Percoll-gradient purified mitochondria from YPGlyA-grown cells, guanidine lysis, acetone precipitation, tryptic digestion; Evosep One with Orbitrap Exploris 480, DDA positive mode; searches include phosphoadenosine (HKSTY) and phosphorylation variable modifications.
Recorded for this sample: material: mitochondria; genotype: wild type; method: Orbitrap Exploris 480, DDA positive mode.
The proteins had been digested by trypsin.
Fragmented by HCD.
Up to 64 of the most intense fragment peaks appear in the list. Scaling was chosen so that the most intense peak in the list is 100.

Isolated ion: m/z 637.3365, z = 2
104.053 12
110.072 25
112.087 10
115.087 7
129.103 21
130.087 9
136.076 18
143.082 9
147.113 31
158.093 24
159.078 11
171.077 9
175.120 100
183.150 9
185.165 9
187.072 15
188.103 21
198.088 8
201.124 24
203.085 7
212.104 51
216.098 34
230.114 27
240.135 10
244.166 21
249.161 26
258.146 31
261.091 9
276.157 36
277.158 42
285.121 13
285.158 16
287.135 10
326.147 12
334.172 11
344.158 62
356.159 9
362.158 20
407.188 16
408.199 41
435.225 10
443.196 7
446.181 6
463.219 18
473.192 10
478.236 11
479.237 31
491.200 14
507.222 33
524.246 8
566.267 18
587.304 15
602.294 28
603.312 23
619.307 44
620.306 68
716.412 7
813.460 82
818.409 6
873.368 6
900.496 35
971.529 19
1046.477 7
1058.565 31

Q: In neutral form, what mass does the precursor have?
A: Evaluating 2 × (m/z − 1.00728) gives 1272.658 Da.

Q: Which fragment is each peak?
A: {"175.120": "y1", "716.412": "y7", "813.460": "y8", "900.496": "y9", "971.529": "y10", "1058.565": "y11", "216.098": "b2", "158.093": "y1-NH3", "198.088": "b2-H2O", "285.121": "b3-H2O", "356.159": "b4-H2O", "443.196": "b5-H2O", "188.103": "a2", "240.135": "int(ISG-H2O)", "258.146": "int(ISG)", "285.158": "int(GNL)", "112.087": "Imm-R-NH3"}

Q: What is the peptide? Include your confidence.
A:
* NTSASPISGGNLR	0.90

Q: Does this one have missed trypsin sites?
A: Zero missed sites.

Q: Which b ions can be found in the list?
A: b2.

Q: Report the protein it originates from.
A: Delta-1-pyrroline-5-carboxylate dehydrogenase, mitochondrial (PUT2, P07275), residues 384 to 396.

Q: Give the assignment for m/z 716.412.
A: The peak at m/z 716.412 belongs to y7, i.e. the last 7 residues (ISGGNLR), charge 1+.